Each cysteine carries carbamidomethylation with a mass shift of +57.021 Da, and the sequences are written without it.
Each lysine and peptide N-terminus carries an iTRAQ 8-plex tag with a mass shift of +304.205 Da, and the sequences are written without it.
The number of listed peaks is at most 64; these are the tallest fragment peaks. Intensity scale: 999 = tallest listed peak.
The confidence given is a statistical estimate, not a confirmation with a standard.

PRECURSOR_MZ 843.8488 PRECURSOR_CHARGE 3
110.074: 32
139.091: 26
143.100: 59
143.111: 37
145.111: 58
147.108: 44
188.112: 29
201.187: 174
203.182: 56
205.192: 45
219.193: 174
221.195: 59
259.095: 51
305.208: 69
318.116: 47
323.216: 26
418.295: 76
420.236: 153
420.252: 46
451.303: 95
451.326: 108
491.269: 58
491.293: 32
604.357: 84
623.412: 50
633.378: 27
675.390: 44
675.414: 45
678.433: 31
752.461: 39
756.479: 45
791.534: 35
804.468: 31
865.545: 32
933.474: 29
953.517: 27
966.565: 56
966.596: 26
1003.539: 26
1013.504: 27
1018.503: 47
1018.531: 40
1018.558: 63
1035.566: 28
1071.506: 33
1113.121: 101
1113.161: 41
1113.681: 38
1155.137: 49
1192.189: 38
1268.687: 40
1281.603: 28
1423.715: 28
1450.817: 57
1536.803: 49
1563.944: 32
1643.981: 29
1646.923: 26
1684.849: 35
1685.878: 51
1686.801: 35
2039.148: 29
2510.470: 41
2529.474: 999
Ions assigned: 451.33 y1 +K, 623.41 y3 +TA, 865.55 y5 +LE, 966.57 y6 +T, 756.48 y8²⁺ +KI, 420.24 b1 +D, 491.27 b2 +A, 604.36 b3 +L, 675.39 b4 +A, 1018.53 b7 +EVD, 1450.82 b8 +K, 1563.94 b9 +I, 1646.92 b10-H2O, 2529.47 precursor, 305.21 cleaved tag
Possible peptides:
#1 DALAEVDKITLETAK - confident, 99%
Mods: only the fixed ones | Elemental formula: C91[13C]21H193N26[15N]3O35 | Calculated mass: 2528.4829 Da | Bonds covered: 10 of 14 | Protein match: V-type proton ATPase catalytic subunit A (Ahy_A04g021649, A0A445DLJ6) | Residues: 586-600 | Measured neutral mass: 2528.525 Da

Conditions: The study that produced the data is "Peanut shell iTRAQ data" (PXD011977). The sample was obtained from Arachis hypogaea. The sample: run type: fraction series; material: shell; extract: high-pH reversed-phase peptide fraction; itraq channels: mixed treatment conditions. The peptides result from digestion with trypsin. For these measurements the instrument was TripleTOF 5600.